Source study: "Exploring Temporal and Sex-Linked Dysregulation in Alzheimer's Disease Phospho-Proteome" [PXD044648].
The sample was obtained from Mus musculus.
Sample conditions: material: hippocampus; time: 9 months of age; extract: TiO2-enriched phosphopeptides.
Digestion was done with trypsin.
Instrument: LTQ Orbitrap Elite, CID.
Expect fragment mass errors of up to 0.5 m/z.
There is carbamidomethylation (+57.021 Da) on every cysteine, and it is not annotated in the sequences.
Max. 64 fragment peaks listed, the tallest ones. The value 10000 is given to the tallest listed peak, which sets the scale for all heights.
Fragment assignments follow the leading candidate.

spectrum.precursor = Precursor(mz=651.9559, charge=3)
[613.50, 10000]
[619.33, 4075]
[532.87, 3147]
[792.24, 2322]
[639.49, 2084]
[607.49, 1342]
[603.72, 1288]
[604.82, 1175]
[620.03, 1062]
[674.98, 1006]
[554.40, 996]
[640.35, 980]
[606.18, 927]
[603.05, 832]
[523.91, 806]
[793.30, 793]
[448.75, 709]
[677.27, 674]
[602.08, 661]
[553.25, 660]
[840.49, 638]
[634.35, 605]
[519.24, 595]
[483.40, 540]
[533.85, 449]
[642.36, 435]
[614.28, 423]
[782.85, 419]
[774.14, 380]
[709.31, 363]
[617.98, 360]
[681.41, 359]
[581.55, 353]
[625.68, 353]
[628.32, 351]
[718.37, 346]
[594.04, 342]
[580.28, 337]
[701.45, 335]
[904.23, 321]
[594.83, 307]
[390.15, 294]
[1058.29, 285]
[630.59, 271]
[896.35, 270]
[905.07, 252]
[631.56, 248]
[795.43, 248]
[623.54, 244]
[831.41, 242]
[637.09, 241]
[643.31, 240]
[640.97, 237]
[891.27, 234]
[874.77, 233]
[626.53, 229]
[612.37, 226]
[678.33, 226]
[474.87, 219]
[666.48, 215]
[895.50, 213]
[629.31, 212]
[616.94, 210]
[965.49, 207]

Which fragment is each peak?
{"y3+ +DQK": 390.15, "y4+ +E": 519.24, "y5+ +S": 606.18, "y6+ +A": 677.27, "y7+ +D": 792.24, "y8+ +V": 891.27, "y9+ +S(+79.97)": 1058.29, "y10++ +T": 580.28, "b5+": 553.25, "b6+ +Q": 681.41, "b7+ +N": 795.43, "b8+ +T": 896.35, "b8++": 448.75, "b11++ +S(+79.97)VD": 639.49, "b12++ +A": 674.98, "b13++ +S": 718.37, "b14++ +E": 782.85, "b9-H3PO4+": 965.49, "b9-H3PO4++": 483.40, "b12-H3PO4++": 625.68, "precursor-H3PO4+++": 619.33, "y6+ iso1": 678.33, "y7+ iso1": 793.30}

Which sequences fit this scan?
RPEAVQNTS(+79.97)VDASEDQK - 95%